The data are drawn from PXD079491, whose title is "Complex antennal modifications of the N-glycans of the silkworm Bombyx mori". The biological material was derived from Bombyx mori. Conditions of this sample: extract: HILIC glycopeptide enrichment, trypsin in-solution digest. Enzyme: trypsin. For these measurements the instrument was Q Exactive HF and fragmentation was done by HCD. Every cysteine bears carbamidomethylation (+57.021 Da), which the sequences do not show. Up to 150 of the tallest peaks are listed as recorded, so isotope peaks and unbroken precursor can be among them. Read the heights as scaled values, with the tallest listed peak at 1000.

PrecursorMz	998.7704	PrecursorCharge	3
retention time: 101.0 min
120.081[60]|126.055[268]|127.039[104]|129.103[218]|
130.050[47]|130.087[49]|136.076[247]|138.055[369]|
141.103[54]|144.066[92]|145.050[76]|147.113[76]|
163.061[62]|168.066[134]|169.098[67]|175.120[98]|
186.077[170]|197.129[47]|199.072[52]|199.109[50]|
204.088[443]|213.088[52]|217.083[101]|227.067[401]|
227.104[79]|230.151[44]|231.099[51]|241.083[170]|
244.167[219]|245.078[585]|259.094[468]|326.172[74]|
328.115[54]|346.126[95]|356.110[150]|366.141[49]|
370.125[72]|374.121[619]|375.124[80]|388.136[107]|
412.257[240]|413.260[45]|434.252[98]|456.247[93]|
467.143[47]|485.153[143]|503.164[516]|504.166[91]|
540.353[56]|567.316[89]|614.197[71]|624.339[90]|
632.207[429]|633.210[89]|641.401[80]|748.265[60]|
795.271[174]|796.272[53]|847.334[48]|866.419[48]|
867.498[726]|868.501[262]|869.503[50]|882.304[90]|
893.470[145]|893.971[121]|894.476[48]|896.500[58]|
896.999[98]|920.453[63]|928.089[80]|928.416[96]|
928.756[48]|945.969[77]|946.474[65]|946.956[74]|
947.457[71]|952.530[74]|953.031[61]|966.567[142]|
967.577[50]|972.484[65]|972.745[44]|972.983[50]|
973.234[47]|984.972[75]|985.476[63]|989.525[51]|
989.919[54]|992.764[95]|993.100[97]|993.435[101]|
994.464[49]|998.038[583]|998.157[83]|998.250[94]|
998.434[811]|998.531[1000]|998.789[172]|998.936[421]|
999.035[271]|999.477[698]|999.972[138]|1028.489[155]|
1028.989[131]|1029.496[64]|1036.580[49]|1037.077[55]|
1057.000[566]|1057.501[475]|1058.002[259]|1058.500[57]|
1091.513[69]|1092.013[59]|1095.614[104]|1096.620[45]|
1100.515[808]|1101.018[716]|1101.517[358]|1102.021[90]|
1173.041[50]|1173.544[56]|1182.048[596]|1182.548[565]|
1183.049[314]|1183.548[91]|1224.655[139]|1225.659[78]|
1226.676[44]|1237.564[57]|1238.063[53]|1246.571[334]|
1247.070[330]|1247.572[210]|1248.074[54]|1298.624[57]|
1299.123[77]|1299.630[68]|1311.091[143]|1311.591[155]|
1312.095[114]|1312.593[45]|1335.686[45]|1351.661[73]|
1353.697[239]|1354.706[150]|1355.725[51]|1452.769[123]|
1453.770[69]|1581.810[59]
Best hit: (ac)-SDEEEYSGSEEEEVEEEVPETKPAPK, high
Modified residues: acetylation on the N-terminus; Theoretical neutral mass: 2993.2673 Da; Precursor mass error: +7.4 ppm; Matched intensity: 66%; Cleavages seen: 22 of 25; Protein match: Troponin T (692913, Q2F5V0); Organism: Bombyx mori; Precursor neutral mass: 2993.289 Da
Explained peaks: 129.103 = y1-18, 130.050 = b1, 130.087 = y1-17, 136.076 = imm. Y, 141.103 = int. PA-28, 147.113 = y1, 169.098 = int. PA, 197.129 = int. VP, 199.109 = int. PE-28, 213.088 = int. ET-18, 217.083 = a2, 227.067 = b2-18, 227.104 = int. PE, 230.151 = int. TK, 231.099 = int. ET, 241.083 = int. EE-18, 244.167 = y2, 245.078 = b2, 259.094 = int. EE, 326.172 = int. EVP, 346.126 = a3, 356.110 = b3-18, 370.125 = int. EEE-18, 374.121 = b3, 375.124 = b3 isotope, 388.136 = int. EEE, 412.257 = y4, 413.260 = y4 isotope, 434.252 = y8^2+, 456.247 = int. PETK, 485.153 = b4-18, 503.164 = b4, 504.166 = b4 isotope, 540.353 = y5, 614.197 = b5-18, 624.339 = int. PETKPA, 632.207 = b5, 633.210 = b5 isotope, 641.401 = y6, 795.271 = b6, 796.272 = b6 isotope, 867.498 = y8, 868.501 = y8 isotope, 869.503 = y8 2nd isotope, 882.304 = b7, 920.453 = y16^2+, 966.567 = y9, 967.577 = y9 isotope, 984.972 = y17^2+, 985.476 = y17^2+ isotope, 992.764 = precursor-18^3+, 993.100 = precursor-18^3+ isotope, 993.435 = precursor-18^3+ 2nd isotope, 1028.489 = y18^2+, 1028.989 = y18^2+ isotope, 1029.496 = y18^2+ 2nd isotope, 1057.000 = y19^2+, 1057.501 = y19^2+ isotope, 1058.002 = y19^2+ 2nd isotope, 1058.500 = y19^2+ 3rd isotope, 1091.513 = y20-18^2+, 1092.013 = y20-18^2+ isotope, 1095.614 = y10, 1096.620 = y10 isotope, 1100.515 = y20^2+, 1101.018 = y20^2+ isotope, 1101.517 = y20^2+ 2nd isotope, 1102.021 = y20^2+ 3rd isotope, 1173.041 = y21-18^2+, 1173.544 = y21-18^2+ isotope, 1182.048 = y21^2+, 1182.548 = y21^2+ isotope, 1183.049 = y21^2+ 2nd isotope, 1183.548 = y21^2+ 3rd isotope, 1224.655 = y11, 1225.659 = y11 isotope, 1237.564 = y22-18^2+, 1238.063 = y22-18^2+ isotope, 1246.571 = y22^2+, 1247.070 = y22^2+ isotope, 1247.572 = y22^2+ 2nd isotope, 1248.074 = y22^2+ 3rd isotope, 1311.091 = y23^2+, 1311.591 = y23^2+ isotope, 1312.095 = y23^2+ 2nd isotope, 1312.593 = y23^2+ 3rd isotope, 1335.686 = y12-18, 1353.697 = y12, 1354.706 = y12 isotope, 1452.769 = y13, 1453.770 = y13 isotope, 1581.810 = y14